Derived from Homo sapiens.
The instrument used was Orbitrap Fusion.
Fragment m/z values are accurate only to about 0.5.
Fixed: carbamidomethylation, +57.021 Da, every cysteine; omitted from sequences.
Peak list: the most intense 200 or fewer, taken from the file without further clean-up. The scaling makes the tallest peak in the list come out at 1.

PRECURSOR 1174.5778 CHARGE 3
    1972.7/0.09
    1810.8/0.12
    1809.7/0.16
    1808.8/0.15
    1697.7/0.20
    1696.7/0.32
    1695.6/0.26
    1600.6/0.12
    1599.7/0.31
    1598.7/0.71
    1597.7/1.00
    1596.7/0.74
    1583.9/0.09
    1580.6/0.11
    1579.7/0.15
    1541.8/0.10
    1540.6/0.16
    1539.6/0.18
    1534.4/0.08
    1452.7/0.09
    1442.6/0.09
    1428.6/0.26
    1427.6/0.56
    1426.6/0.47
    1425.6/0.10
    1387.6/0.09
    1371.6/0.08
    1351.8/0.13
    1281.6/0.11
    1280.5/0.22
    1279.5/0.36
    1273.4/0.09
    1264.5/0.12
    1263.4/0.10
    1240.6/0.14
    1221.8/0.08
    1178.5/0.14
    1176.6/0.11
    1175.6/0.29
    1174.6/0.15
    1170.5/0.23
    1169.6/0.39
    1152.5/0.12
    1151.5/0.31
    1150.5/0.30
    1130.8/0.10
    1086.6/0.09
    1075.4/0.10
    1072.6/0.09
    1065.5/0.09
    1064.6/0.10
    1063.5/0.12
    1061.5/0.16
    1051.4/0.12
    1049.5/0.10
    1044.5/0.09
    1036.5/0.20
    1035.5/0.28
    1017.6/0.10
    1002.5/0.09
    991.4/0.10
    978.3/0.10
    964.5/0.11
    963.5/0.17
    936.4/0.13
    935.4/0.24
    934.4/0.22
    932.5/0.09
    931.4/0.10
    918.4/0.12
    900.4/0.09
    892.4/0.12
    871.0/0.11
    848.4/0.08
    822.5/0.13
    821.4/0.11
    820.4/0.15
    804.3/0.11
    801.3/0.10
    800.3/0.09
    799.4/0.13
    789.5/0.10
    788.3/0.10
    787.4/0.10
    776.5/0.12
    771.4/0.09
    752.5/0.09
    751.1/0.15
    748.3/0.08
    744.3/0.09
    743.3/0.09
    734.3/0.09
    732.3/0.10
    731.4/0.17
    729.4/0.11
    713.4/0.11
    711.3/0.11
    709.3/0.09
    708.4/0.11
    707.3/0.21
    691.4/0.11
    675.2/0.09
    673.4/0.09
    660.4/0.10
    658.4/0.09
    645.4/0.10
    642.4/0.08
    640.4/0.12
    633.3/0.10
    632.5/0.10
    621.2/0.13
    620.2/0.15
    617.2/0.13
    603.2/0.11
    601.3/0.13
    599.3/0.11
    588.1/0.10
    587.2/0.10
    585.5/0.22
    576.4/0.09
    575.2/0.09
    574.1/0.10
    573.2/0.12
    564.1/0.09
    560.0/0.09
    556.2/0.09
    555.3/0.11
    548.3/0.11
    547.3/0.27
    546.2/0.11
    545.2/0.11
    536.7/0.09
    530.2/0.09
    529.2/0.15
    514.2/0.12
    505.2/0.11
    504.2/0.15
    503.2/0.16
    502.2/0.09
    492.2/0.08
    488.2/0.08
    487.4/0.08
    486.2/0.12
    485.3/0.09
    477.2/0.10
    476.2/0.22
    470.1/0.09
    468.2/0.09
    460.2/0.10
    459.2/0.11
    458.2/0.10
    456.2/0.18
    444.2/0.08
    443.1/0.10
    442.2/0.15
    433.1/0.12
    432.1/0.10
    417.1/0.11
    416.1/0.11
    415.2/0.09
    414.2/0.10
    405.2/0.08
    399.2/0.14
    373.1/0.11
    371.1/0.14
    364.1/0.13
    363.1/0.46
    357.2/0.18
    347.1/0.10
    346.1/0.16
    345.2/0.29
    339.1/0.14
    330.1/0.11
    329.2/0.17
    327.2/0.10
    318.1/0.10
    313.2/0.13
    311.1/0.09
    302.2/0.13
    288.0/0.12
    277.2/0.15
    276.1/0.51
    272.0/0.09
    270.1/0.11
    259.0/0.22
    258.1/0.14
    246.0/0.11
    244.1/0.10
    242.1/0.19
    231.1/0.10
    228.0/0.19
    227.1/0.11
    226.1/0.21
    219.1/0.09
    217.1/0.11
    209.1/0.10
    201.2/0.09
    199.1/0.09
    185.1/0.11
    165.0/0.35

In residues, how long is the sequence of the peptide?
The peptide has 32 residues.

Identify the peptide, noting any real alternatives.
FQSSAVMALQEASEAYLVGLFEDTNLCAIHAK(+8.01)
Reliability: 99%

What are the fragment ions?
y2-NH3 at 209.1; y2 at 226.1; b2-H2O at 258.1; b2-NH3 at 259.0; b2 at 276.1; y3-H2O or b3-H2O at 345.2; y3 or b3 at 363.1; b4-H2O at 432.1; b4-NH3 at 433.1; y4-H2O at 458.2; y4 at 476.2; y5 at 547.3; y5+i at 548.3; b6-NH3 at 603.2; b6 at 620.2; y6 at 707.3; y6+i at 708.4; b8-H2O at 804.3; y7 at 820.4; y8 at 934.4; b9 at 935.4; b9+i at 936.4; b18²⁺ at 963.5; y9 at 1035.5; y9+i at 1036.5; b10 at 1063.5; b10+i at 1064.6; y19²⁺ at 1086.6; y10 at 1150.5; y11 at 1279.5; y11+i at 1280.5; y12 at 1426.6; y13 at 1539.6; y13+i at 1540.6; y14 at 1596.7

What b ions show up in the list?
b2, b6, b9, b10 and b18.

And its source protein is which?
Histone H3.2 (H3C15, Q71DI3), residues 85 to 116.